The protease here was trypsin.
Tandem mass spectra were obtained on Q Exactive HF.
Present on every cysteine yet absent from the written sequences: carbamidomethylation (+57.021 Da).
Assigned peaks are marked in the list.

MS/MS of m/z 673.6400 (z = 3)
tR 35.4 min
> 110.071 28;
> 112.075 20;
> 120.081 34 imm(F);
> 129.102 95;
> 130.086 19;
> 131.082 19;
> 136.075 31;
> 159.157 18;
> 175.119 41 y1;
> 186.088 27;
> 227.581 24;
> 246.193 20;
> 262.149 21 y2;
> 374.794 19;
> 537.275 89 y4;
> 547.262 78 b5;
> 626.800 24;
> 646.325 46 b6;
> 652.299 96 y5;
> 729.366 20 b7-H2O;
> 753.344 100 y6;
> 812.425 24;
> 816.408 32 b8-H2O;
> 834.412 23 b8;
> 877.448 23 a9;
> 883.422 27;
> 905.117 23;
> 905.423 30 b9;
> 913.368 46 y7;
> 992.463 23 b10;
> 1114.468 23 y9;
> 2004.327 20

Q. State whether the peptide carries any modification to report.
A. None to report.

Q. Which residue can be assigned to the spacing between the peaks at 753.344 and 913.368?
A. With a residue mass of 160.031, cysteine (C) with carbamidomethylation matches the gap of 160.024.

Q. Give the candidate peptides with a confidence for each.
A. GRFGEVTSASNCTDFQSR (0.99)

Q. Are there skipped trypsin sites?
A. Yes: after R2 (1 in all).